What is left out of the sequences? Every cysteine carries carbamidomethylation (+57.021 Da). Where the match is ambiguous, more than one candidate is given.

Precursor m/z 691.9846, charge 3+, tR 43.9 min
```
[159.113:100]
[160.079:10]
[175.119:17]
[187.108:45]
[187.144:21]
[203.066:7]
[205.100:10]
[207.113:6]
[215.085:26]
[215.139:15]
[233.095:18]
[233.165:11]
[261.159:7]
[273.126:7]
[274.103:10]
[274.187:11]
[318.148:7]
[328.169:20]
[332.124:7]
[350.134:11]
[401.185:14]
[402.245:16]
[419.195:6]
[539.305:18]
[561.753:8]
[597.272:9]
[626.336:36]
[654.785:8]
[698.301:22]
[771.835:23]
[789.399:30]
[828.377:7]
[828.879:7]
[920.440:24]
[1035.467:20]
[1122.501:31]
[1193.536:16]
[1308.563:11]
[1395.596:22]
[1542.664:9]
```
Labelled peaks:
| m/z | ion |
|---|---|
| 175.119 | y1 |
| 274.187 | y2 |
| 402.245 | y3 |
| 539.305 | y4 |
| 626.336 | y5 |
| 789.399 | y6 |
| 920.440 | y7 |
| 1035.467 | y8 |
| 1122.501 | y9 |
| 561.753 | y9^2 |
| 1193.536 | y10 |
| 597.272 | y10^2 |
| 1308.563 | y11 |
| 654.785 | y11^2 |
| 1395.596 | y12 |
| 698.301 | y12^2 |
| 1542.664 | y13 |
| 771.835 | y13^2 |
| 828.377 | y14^2 |
| 187.108 | b2 |
| 318.148 | b3 |
| 419.195 | b4 |
| 401.185 | b4-18 |
| 159.113 | a2 |
| 187.144 | int. TL-28 |
| 203.066 | int. SD |
| 205.100 | int. MT-28 |
| 215.085 | int. MT-18 |
| 215.139 | int. TL |
| 233.095 | int. MT |
| 233.165 | int. LF-28 |
| 261.159 | int. LF |
| 274.103 | int. SDA |
| 332.124 | int. FSD-18 |
| 350.134 | int. FSD |
| 828.879 | y14^2+i |
Best match: SVMTLFSDASDMYSHQVR
Reliability: 0.99
Precursor error: +1.2 ppm; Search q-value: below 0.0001; Protein's organism: Aliivibrio salmonicida; Residues the ladder does not order: S1-V2

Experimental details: Taxon: Aliivibrio salmonicida LFI1238. Sample details: strain: LFI1238; medium: minimal medium with 1% beta-chitin as sole carbon source; time: mid-exponential phase. Proteolysis was carried out with trypsin. The measurements used Q Exactive as the mass spectrometer and HCD for fragmentation.